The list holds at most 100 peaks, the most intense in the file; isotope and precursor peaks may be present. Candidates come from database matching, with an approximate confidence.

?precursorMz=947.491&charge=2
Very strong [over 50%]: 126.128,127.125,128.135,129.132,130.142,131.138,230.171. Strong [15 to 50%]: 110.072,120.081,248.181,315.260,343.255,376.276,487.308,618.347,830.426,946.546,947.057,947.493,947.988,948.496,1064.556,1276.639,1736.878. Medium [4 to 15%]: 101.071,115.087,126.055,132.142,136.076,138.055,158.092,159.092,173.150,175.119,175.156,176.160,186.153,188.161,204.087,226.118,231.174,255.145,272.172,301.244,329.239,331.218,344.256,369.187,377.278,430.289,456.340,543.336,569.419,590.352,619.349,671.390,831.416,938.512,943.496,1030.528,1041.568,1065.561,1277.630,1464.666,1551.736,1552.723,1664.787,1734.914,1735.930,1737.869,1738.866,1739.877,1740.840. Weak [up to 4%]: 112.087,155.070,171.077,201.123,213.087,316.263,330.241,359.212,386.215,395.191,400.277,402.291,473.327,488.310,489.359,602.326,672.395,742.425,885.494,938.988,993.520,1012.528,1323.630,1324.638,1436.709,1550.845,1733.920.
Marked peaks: 175.119 y1 | 272.172 y2 | 386.215 y3 | 1064.556 y9 | 1276.639 y11 | 1551.736 y14 | 343.255 b1 | 430.289 b2 | 487.308 b3 | 618.347 b4 | 830.426 b6 | 158.092 y1-NH3 | 255.145 y2-NH3 | 369.187 y3-NH3 | 1012.528 b8-H2O | 315.260 a1 | 402.291 a2 | 590.352 a4 | 938.988 prec-NH3²⁺ | 947.493 prec²⁺ | 112.087 imm. R-NH3 | 120.081 imm. F | 230.171 intact tag | 126.128 reporter ion | 127.125 reporter ion | 128.135 reporter ion | 129.132 reporter ion | 130.142 reporter ion | 131.138 reporter ion | 132.142 reporter ion iso1 | 231.174 intact tag iso1 | 316.263 a1 iso1 | 344.256 b1 iso1 | 488.310 b3 iso1 | 619.349 b4 iso1 | 947.988 prec²⁺ iso1 | 948.496 prec²⁺ iso2 | 1065.561 y9 iso1
What it could be:
1) [+229.1629]-LSGMPDLSLSFMNPR (prob. 0.99)
Monoisotopic mass: 1892.9691 Da; Share of listed intensity explained: 69%; Backbone bonds with an ion: 8 of 14; From protein: AP-3 complex subunit mu-1 (AP3M1, Q9Y2T2); Location: 212-226; Species: Homo sapiens; Observed mass: 1892.967 Da; Residues the ladder does not order: P5-D6, L7-M12

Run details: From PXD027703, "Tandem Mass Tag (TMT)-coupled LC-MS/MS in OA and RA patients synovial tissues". Biological source: Homo sapiens. The protease here was trypsin. Instrument: Q Exactive; fragmentation: HCD.